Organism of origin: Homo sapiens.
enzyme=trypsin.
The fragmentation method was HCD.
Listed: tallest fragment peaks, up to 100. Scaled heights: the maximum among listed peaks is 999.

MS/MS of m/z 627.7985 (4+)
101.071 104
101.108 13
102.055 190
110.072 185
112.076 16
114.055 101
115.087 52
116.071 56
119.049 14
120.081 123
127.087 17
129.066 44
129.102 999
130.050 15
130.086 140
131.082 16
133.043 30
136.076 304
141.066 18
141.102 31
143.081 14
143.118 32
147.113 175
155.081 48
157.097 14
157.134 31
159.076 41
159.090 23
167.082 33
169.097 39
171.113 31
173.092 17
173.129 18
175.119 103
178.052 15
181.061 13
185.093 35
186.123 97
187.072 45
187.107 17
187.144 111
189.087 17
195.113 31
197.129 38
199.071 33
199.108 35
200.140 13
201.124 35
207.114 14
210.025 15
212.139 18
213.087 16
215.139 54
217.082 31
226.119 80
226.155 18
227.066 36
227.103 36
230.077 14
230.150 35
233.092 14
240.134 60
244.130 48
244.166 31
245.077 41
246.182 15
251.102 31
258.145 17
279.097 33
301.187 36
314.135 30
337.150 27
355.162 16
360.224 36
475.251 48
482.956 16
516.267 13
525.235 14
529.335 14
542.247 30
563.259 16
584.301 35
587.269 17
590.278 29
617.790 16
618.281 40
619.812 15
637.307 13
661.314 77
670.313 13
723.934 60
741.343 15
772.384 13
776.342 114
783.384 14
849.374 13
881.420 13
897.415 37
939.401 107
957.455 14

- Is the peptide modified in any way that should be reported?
  The answer is yes: acetylation on the N-terminus.

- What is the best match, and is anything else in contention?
  (ac)-AEDKTKPSELDQGKYDADDNVK
Certainty: 99%

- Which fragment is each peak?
  129.102 y1-H2O
136.076 Imm-Y
102.055 Imm-E
147.113 y1
130.086 y1-NH3
776.342 y7
939.401 y8
101.071 Imm-Q
114.055 b1
661.314 y6
475.251 y4
618.281 y11-NH3^2
897.415 y16^2
360.224 y3
542.247 PSELD internal
314.135 PSE internal
590.278 y5
587.269 b5
617.790 y11-H2O^2
246.182 y2
101.108 Imm-K

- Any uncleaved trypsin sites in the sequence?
  Count: 2. Location: after K4 and K14.

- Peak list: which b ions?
  b1 and b5.

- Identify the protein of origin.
  Rab-like protein 2A (RABL2A, Q9UBK7), residues 2 to 23; number of other genes with the same peptide: 1.

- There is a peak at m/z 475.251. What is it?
  The ion y4 gives the peak at m/z 475.251; it corresponds to the last 4 residues (DNVK), charge 1+.